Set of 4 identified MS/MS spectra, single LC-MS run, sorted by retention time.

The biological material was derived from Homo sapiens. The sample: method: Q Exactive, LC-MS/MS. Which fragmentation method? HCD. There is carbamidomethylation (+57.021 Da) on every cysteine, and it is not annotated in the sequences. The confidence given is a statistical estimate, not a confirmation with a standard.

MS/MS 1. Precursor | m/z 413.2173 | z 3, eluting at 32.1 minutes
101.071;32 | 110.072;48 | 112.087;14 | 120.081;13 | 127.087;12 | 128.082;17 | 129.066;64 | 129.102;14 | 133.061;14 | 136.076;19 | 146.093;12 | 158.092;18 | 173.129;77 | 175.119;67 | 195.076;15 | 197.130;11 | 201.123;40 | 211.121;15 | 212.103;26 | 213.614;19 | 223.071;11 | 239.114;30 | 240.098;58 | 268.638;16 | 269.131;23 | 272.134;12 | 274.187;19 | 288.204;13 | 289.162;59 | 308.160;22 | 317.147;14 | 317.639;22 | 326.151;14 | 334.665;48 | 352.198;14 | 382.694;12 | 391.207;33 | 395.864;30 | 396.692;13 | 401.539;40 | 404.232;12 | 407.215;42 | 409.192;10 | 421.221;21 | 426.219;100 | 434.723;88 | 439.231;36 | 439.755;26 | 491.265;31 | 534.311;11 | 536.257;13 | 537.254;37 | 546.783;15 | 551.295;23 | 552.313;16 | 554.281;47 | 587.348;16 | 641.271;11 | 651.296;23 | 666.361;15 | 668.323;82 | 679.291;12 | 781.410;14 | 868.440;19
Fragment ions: 175.119 y1 | 289.162 y2 | 426.219 y3 | 213.614 y3++ | 554.281 y4 | 668.323 y5 | 334.665 y5++ | 781.410 y6 | 391.207 y6++ | 868.440 y7 | 434.723 y7++ | 491.265 y8++ | 158.092 y1-NH3 | 272.134 y2-NH3 | 409.192 y3-NH3 | 537.254 y4-NH3 | 269.131 y4-NH3++ | 651.296 y5-NH3 | 326.151 y5-NH3++ | 382.694 y6-NH3++ | 546.783 y9-NH3++ | 239.114 b2-H2O | 240.098 b2-NH3 | 352.198 b3-H2O | 439.231 b4-H2O | 552.313 b5-H2O | 666.361 b6-H2O | 101.071 a1 | 407.215 precursor-H2O+++ | 173.129 LS-CO internal | 201.123 LS internal | 110.072 Imm-H | 112.087 Imm-R-NH3
Best match: QQLSLNQHNR
Assignment confidence: almost certain
Other possibilities: -
Matched intensity: 67% | Measured neutral mass: 1236.630 Da | Order taken from the database: none

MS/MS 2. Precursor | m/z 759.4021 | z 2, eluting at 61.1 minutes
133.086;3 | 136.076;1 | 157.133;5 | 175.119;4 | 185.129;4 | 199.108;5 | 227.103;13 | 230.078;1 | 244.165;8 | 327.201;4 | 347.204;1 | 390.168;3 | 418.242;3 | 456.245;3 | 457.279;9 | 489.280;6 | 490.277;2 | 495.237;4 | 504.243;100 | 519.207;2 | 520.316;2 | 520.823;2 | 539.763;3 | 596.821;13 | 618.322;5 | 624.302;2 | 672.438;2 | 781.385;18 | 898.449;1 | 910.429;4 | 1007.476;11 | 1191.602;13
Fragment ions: 175.119 y1 | 347.204 y3 | 418.242 y4 | 489.280 y5 | 618.322 y6 | 781.385 y7 | 910.429 y8 | 1007.476 y9 | 504.243 y9++ | 539.763 y10++ | 1191.602 y11 | 495.237 y9-H2O++ | 157.133 LA-CO internal | 185.129 LA internal | 199.108 PE-CO internal | 227.103 PE internal | 390.168 PEY internal | 519.207 PEYE internal | 136.076 Imm-Y
Best match: (ac)-KRLAPEYEAAATR
Assignment confidence: highly likely
Other possibilities: -
Matched intensity: 80% | Measured neutral mass: 1516.790 Da | Order taken from the database: K1-R2, A11-T12

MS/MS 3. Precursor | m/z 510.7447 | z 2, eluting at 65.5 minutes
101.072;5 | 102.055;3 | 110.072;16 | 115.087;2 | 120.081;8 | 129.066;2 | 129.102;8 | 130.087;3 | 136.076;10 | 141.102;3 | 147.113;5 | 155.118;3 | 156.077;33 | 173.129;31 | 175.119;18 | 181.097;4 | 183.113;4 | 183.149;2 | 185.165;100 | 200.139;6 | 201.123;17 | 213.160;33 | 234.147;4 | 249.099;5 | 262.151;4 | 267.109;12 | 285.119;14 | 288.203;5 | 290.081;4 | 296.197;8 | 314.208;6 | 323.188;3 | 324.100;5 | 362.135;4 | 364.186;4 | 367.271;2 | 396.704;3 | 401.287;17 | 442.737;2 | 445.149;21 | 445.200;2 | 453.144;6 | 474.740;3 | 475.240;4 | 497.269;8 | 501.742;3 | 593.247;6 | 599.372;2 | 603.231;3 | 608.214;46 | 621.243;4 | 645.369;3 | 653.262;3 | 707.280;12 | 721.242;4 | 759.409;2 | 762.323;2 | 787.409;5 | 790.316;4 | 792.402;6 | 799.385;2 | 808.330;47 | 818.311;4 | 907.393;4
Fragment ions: 156.077 y1 | 285.119 y2 | 445.149 y3 | 608.214 y4 | 707.280 y5 | 808.330 y6 | 907.393 y7 | 213.160 b2 | 314.208 b3 | 267.109 y2-H2O | 790.316 y6-H2O | 445.200 y7-H2O++ | 296.197 b3-H2O | 185.165 a2 | 501.742 precursor-H2O++ | 173.129 VT-CO internal | 183.113 VT-H2O internal | 201.123 VT internal | 290.081 CE internal | 324.100 YC internal | 364.186 TVY internal | 453.144 YCE internal | 102.055 Imm-E | 110.072 Imm-H | 136.076 Imm-Y
Best match: LVTVYCEH
Assignment confidence: almost certain
Other possibilities: -
Matched intensity: 71% | Measured neutral mass: 1019.475 Da | Order taken from the database: none

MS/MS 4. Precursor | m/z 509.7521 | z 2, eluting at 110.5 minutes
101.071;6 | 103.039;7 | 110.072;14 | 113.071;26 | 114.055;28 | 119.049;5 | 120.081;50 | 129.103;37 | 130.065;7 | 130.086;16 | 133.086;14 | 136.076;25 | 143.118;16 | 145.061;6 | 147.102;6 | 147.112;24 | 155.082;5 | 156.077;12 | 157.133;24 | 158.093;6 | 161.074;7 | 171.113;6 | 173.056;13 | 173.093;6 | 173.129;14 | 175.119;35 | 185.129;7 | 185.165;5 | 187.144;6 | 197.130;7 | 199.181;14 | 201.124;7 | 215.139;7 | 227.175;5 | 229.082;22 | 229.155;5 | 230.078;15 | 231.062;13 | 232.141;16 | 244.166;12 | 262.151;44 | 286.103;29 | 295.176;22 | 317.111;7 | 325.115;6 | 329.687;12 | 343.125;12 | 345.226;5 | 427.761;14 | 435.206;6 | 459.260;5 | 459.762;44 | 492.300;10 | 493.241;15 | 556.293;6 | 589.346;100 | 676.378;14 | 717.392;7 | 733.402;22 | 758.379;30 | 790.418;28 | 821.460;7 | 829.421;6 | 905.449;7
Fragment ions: 175.119 y1 | 232.141 y2 | 345.226 y3 | 492.300 y4 | 589.346 y5 | 295.176 y5++ | 676.378 y6 | 733.402 y7 | 790.418 y8 | 905.449 y9 | 114.055 b1 | 229.082 b2 | 286.103 b3 | 343.125 b4 | 158.093 y1-NH3 | 329.687 y6-H2O++ | 325.115 b4-H2O | 143.118 LG-CO internal | 145.061 GS internal | 171.113 LG internal | 173.056 DG internal | 230.078 DGG internal | 317.111 DGGS internal | 120.081 Imm-F
Best match: (ac)-ADGGSPFLGR
Assignment confidence: almost certain
Other possibilities: -
Matched intensity: 48% | Measured neutral mass: 1017.490 Da | Order taken from the database: none